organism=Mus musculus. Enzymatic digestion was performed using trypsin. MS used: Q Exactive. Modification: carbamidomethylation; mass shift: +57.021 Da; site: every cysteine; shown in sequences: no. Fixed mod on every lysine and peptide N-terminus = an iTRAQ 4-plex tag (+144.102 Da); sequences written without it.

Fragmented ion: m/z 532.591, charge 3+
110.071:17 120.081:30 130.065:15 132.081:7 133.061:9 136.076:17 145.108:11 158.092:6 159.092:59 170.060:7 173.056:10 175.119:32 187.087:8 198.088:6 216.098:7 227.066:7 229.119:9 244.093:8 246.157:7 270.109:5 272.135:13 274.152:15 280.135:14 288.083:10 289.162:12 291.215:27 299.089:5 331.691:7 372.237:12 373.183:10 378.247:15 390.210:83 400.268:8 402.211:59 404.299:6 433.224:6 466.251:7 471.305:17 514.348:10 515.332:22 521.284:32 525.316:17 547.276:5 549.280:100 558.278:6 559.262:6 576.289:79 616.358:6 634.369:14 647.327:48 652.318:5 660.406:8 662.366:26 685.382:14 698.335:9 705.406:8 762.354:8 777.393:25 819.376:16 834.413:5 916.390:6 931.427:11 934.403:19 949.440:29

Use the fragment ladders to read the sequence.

The 3+ precursor at m/z 532.591 corresponds to a neutral mass of 1594.751 Da.

From a start of water plus a proton (19.018), the y ions read from the C-terminal end:
y1 175.119: +156.101 = R
y2 289.162: +114.043 = N
y3 390.210: +101.048 = T
y4 576.289: +186.079 = W
y5 647.327: +71.038 = A
y6 762.354: +115.027 = D
y7 819.376: +57.022 = G
y8 934.403: +115.027 = D
From the last y ion up to MH+: 661.36 = an open gap

Starting from a proton (1.007), the b series reads from the N-terminus:
b1 274.152: +273.145 = E with the terminal +144.10
b2 402.211: +128.059 = Q
b3 549.280: +147.069 = F
b4 662.366: +113.086 = L/I
b5 777.393: +115.027 = D
b6 834.413: +57.020 = G
b7 949.440: +115.027 = D

Calculated mass 1594.750 Da; matched peptide EQFLDGDAWTNR. Telling L from I takes more than these masses.

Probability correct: 99%
Fragment annotation: imm F 120.081, whole tag 145.108, y1-NH3 158.092, imm W 159.092, int(DG) 173.056, y1 175.119, int(TN-H2O) 198.088, int(TN) 216.098, int(LD) 229.119, int(GDA) 244.093, a1 246.157, y2-NH3 272.135, b1 274.152, y4-NH3++ 280.135, int(DGD) 288.083, y2 289.162, y3-NH3 373.183, y3 390.210, b2 402.211, a3 521.284, b3 549.280, y4-H2O 558.278, y4-NH3 559.262, y4 576.289, a4 634.369, y5 647.327, b4 662.366, y6 762.354, b5 777.393, y7 819.376, b6 834.413, y8-H2O 916.390, b7-H2O 931.427, y8 934.403, b7 949.440